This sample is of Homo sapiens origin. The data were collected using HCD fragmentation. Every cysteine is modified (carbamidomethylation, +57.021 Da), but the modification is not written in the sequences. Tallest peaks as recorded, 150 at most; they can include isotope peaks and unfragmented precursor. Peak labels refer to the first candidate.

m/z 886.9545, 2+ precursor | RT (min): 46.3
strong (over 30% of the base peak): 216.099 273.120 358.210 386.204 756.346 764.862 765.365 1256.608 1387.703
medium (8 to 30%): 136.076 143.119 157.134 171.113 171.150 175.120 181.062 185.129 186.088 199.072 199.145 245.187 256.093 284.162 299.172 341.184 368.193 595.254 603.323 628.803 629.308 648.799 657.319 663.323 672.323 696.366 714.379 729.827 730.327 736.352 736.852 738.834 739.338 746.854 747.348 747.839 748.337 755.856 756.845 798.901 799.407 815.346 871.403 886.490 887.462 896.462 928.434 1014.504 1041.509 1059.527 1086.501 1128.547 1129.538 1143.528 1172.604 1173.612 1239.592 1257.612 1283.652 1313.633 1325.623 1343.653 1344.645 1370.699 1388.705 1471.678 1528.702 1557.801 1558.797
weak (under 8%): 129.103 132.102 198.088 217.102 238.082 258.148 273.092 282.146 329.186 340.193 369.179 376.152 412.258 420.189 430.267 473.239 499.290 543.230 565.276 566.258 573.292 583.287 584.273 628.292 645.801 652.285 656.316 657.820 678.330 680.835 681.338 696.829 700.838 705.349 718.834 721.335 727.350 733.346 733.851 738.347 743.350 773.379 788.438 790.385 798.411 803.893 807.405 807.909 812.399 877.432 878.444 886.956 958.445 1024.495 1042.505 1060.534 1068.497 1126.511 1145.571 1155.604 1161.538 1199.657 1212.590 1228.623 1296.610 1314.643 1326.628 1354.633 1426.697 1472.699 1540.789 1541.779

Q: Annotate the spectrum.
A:
132.102	y1
245.187	y2
430.267	y4
896.462	y8
1059.527	y9
1172.604	y10
1387.703	y12
1557.801	y14
216.099	b2
273.120	b3
386.204	b4
473.239	b5
714.379	b7
1014.504	b9
1128.547	b10
1256.608	b11
628.803	b11^2
1343.653	b12
672.323	b12^2
736.352	b13^2
1528.702	b14
764.862	b14^2
412.258	y4-18
499.290	y5-18
1041.509	y9-18
1283.652	y11-17
1540.789	y14-17
198.088	b2-18
199.072	b2-17
256.093	b3-17
368.193	b4-18
369.179	b4-17
583.287	b6-18
584.273	b6-17
696.366	b7-18
1239.592	b11-17
1325.623	b12-18
663.323	b12-18^2
727.350	b13-18^2
755.856	b14-18^2
756.346	b14-17^2
812.399	b15-18^2
358.210	a4
886.956	precursor^2
143.119	int GL-28
171.113	int GL
186.088	int QG
299.172	int QGL
329.186	int LSQ
543.230	int YHNQ
136.076	Imm-Y
217.102	b2+i
629.308	b11^2+i
736.852	b13^2+i
756.845	b14-17^2+i
765.365	b14^2+i
1042.505	y9-18+i
1060.534	y9+i
1173.612	y10+i
1257.612	b11+i
1326.628	b12-18+i
1344.645	b12+i
1388.705	y12+i
1558.797	y14+i

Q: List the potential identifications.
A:
* SQGLSQLYHNQSQGLL (0.99)